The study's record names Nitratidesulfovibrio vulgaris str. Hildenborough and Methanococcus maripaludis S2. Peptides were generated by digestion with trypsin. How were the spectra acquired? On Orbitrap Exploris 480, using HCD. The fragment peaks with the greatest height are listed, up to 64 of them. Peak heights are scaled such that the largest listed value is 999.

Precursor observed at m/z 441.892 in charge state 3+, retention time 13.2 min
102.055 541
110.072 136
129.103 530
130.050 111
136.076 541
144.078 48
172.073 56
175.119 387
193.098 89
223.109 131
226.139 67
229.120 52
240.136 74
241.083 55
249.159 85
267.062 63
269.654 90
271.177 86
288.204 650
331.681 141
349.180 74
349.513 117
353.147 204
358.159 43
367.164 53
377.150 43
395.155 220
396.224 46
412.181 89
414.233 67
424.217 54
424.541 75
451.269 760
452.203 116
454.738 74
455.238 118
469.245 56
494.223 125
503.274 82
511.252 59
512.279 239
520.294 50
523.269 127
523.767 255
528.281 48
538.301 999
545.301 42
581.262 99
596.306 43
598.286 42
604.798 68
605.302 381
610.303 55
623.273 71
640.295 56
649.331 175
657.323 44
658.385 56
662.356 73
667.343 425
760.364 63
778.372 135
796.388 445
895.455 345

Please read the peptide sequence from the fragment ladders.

Since the precursor at m/z 441.892 has charge 3+, its neutral mass is 1322.654 Da.

y series, C-terminal end first, starting from the mass of water plus a proton (19.018):
y1 175.119: +156.101 = R
y2 288.204: +113.085 = L/I
y3 451.269: +163.065 = Y
y4 538.301: +87.032 = S
y5 667.343: +129.042 = E
y6 796.388: +129.045 = E
y7 895.455: +99.067 = V
The last y ion falls 428.21 short of MH+, which corresponds to an unread stretch

b ions in order from the N-terminus, measured from a proton (1.007):
b2 172.073: +171.066 = a gap that could be G + N
b ion 528.281: +356.208 = an unread stretch
b ion 657.323: +129.042 = E

Across the two ladders, b 172.073 to the complement of y 895.455: 257.14 = a gap that could be E + K, or R + T

Partial sequence: [171.066][257.14]VEESYLR. L = Leu or Ile.

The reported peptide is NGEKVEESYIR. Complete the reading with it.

NG weighs 171.064, for the gap of 171.066.
EK weighs 257.138, for the gap of 257.14.
Total: 1322.647 Da calculated, 1322.654 Da from the precursor.

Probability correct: 99%
Annotated peaks: immonium E (102.055) | immonium Y (136.076) | a_2 (144.078) | b_2 (172.073) | y_1 (175.119) | y_3++ (226.139) | VE internal (229.120) | y_4++ (269.654) | y_2-NH3 (271.177) | y_2 (288.204) | b_4-NH3 (412.181) | y_3 (451.269) | y_8-H2O++ (503.274) | b_5-NH3 (511.252) | y_8++ (512.279) | y_4-H2O (520.294) | b_5 (528.281) | y_4 (538.301) | y_10-H2O++ (596.306) | b_6-NH3 (640.295) | y_5-H2O (649.331) | b_6 (657.323) | y_5 (667.343) | y_6-H2O (778.372) | y_6 (796.388) | y_7 (895.455)